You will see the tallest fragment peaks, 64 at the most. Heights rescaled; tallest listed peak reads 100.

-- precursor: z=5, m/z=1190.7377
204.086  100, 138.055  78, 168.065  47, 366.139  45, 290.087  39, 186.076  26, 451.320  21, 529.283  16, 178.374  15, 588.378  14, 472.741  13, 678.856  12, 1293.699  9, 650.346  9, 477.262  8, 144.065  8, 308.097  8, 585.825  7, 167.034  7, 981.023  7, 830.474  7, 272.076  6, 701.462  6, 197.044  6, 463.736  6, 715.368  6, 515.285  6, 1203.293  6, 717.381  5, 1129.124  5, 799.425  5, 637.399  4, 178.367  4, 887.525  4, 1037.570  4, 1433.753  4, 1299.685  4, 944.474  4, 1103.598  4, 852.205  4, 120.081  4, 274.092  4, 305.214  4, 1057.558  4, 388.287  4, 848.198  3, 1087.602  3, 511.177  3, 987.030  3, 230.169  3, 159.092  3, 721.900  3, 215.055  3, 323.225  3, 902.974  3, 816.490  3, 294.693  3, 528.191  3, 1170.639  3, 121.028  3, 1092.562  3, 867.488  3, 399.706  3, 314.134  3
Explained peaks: -
What it could be: unknown

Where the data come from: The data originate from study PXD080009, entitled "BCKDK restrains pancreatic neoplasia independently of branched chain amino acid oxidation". Source species: Mus musculus. The sample: material: pancreas tissue; extract: phosphopeptide enrichment (Fe-NTA). Protein digestion was performed with trypsin. Instrument used: Orbitrap Fusion Lumos. Fragmentation used: HCD.